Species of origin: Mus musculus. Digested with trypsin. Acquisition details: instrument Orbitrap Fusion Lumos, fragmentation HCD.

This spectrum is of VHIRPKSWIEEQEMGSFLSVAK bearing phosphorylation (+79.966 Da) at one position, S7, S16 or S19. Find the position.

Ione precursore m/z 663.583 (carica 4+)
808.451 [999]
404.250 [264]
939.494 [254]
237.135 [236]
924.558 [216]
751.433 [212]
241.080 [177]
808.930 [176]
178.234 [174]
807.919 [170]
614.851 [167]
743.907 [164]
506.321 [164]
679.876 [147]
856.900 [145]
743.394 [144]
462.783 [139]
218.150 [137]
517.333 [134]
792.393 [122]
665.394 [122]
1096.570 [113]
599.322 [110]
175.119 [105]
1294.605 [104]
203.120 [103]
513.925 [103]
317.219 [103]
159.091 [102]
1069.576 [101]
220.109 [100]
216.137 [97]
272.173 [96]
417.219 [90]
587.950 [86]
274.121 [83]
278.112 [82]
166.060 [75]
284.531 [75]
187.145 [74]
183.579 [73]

The peptide is VHIRPKS(ph)WIEEQEMGSFLSVAK, with the modification on S7. There is a fit between y7 at 751.433, y8 at 808.451 and y9 at 939.494 and S7, and none between y7 at 751.433, y8 at 808.451 and y9 at 939.494 and S16. The observation of y4 at 404.250, y8 at 808.451 and y9 at 939.494 is consistent with S7 and inconsistent with S19.

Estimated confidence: 99%
Fragment assignments:
* 808.451 = y8
* 404.250 = y4
* 939.494 = y9
* 237.135 = b2
* 751.433 = y7
* 807.919 = b13-H3PO4 2+
* 614.851 = b10-H3PO4 2+
* 506.321 = b4
* 856.900 = b13 2+
* 743.394 = b12-H3PO4 2+
* 218.150 = y2
* 517.333 = y5
* 792.393 = b12 2+
* 599.322 = b9 2+
* 317.219 = y3
* 159.091 = immonium W